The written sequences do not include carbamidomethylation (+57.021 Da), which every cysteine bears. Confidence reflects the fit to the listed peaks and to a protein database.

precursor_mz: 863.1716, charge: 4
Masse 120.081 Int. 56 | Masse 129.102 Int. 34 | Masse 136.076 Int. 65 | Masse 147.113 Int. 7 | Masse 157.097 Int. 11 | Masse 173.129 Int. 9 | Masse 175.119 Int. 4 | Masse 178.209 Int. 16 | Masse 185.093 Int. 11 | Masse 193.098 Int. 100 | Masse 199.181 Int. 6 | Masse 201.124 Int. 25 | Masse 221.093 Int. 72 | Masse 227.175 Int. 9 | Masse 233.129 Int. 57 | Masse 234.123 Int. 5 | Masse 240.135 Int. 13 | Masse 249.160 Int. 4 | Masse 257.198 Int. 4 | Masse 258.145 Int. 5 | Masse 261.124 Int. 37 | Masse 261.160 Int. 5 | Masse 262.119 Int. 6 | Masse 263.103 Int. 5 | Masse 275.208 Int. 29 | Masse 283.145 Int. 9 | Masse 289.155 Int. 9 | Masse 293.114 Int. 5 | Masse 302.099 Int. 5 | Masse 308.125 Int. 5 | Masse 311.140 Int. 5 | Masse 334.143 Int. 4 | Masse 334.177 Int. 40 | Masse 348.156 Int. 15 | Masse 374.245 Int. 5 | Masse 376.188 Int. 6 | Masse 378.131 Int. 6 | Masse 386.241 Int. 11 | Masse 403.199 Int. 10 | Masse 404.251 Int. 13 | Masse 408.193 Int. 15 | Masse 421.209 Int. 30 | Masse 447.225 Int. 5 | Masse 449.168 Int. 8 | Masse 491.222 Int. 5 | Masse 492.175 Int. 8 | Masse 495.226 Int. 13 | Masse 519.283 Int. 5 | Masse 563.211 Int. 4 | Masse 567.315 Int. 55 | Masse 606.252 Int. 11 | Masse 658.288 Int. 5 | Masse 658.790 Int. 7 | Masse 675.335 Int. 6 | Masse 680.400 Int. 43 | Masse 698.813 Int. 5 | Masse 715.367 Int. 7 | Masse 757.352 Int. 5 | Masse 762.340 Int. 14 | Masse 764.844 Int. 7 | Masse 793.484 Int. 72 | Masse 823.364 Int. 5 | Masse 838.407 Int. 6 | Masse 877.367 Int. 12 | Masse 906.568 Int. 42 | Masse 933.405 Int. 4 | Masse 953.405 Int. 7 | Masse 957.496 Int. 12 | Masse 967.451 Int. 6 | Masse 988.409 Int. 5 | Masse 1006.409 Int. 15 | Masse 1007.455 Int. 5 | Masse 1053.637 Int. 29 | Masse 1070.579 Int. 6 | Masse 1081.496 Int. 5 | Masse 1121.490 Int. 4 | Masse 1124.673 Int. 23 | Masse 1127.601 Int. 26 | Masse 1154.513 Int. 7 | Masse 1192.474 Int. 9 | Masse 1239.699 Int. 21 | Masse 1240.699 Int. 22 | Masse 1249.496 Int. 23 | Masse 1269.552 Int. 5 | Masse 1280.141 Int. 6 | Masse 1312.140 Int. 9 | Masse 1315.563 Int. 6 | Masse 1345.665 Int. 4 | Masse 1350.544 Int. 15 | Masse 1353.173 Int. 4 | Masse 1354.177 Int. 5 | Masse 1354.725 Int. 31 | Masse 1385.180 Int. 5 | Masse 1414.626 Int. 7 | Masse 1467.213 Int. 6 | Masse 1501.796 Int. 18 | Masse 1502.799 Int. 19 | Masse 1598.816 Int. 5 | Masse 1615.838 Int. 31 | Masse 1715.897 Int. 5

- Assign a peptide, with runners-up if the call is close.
  GYLSPYFSTNKENM(ox)SVNFDDAFILIYEKK (99%)

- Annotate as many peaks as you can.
  imm. F at 120.081, y1-H2O at 129.102, imm. Y at 136.076, y1 at 147.113, internal-SP-CO at 157.097, internal-LS-CO at 173.129, internal-SP at 185.093, a2 at 193.098, internal-IL-CO at 199.181, internal-LS at 201.124, b2 at 221.093, internal-IL at 227.175, internal-PY-CO at 233.129, internal-NF-CO at 234.123, internal-KE-H2O at 240.135, y2-H2O at 257.198, internal-KE at 258.145, internal-PY at 261.124, internal-FI at 261.160, internal-NF at 262.119, internal-FD at 263.103, y2 at 275.208, internal-YF-CO at 283.145, internal-YE at 293.114, internal-DDA at 302.099, internal-YF at 311.140, internal-M(ox)SV at 334.143, b3 at 334.177, internal-SPY at 348.156, internal-FIL at 374.245, internal-FDD at 378.131, y3-H2O at 386.241, b4-H2O at 403.199, y3 at 404.251, internal-PYF at 408.193, b4 at 421.209, internal-DAFI at 447.225, internal-FDDA at 449.168, internal-NFDD at 492.175, internal-SPYF at 495.226, internal-LIYE at 519.283, y4 at 567.315, y5 at 680.400, y6 at 793.484, y7 at 906.568, y8 at 1053.637, y9 at 1124.673, y10 at 1239.699, y10 13C at 1240.699, y23-CH4SO 2+ at 1353.173, y11 at 1354.725, y23 2+ at 1385.180, y12 at 1501.796, y12 13C at 1502.799, y13-NH3 at 1598.816, y13 at 1615.838

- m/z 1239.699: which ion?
  The signal at m/z 1239.699 is annotated y10: the last 10 residues (DAFILIYEKK), charge 1+.

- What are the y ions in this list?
  y1, y2, y3, y4, y5, y6, y7, y8, y9, y10, y11, y12, y13 and y23.

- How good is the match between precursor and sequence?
  The calculated m/z is 863.1707, so the error is +1.0 ppm.

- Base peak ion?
  You are looking at a2 at m/z 193.098, which corresponds to the first 2 residues (GY), charge 1+, minus CO.